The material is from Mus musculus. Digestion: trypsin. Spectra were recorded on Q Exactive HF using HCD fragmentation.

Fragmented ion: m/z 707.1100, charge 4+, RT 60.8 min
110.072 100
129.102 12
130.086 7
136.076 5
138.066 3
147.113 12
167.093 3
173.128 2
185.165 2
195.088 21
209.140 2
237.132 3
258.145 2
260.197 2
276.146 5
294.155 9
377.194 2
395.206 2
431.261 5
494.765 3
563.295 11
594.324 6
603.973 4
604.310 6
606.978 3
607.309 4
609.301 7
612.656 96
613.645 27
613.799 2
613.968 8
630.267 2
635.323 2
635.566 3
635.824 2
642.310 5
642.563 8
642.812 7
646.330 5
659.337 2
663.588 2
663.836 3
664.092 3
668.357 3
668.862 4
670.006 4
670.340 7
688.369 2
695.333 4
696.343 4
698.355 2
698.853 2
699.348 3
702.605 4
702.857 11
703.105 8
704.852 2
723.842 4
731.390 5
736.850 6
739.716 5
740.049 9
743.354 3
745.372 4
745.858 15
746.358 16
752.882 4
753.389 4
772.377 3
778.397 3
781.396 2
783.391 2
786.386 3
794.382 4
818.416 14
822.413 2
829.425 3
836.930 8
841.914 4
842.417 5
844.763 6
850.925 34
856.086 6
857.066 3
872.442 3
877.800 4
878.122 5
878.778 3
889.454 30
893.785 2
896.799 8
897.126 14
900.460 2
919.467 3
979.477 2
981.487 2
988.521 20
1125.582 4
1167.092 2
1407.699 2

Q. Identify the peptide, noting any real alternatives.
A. HGVTVDATTRMGYTPLHVASHYGNIK (confidence 99%)

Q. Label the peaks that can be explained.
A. H immonium at 110.072 | y1-H2O at 129.102 | y1-NH3 at 130.086 | Y immonium at 136.076 | y1 at 147.113 | a2 at 167.093 | b2 at 195.088 | internal-GVT at 258.145 | y2 at 260.197 | b3-H2O at 276.146 | b3 at 294.155 | b4-H2O at 377.194 | b4 at 395.206 | y4 at 431.261 | y9²⁺ at 494.765 | y10²⁺ at 563.295 | y5 at 594.324 | b6 at 609.301 | b12²⁺ at 613.799 | b18³⁺ at 646.330 | y12²⁺ at 668.357 | y12²⁺ iso1 at 668.862 | b19³⁺ at 670.006 | b19³⁺ iso1 at 670.340 | b13²⁺ at 695.333 | p-H2O⁴⁺ at 702.605 | p-NH3⁴⁺ at 702.857 | p-NH3⁴⁺ iso1 at 703.105 | y6 at 731.390 | b14-H2O²⁺ at 736.850 | y20³⁺ at 739.716 | y20³⁺ iso1 at 740.049 | b14²⁺ at 745.858 | b14²⁺ iso1 at 746.358 | b15²⁺ at 794.382 | y7 at 818.416 | b16-H2O²⁺ at 841.914 | b16-NH3²⁺ at 842.417 | y23³⁺ at 844.763 | b16²⁺ at 850.925 | b24³⁺ at 856.086 | y8 at 889.454 | b25³⁺ at 893.785 | y25³⁺ at 896.799 | y25³⁺ iso1 at 897.126 | b17²⁺ at 919.467 | y9 at 988.521 | y10 at 1125.582

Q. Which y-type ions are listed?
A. y1, y2, y4, y5, y6, y7, y8, y9, y10, y12, y20, y23 and y25.

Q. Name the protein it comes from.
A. Ankyrin-1 (Ank1, Q02357), residues 686 to 711.

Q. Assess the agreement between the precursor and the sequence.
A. theoretical_mz=707.1092; error=+1.1 ppm.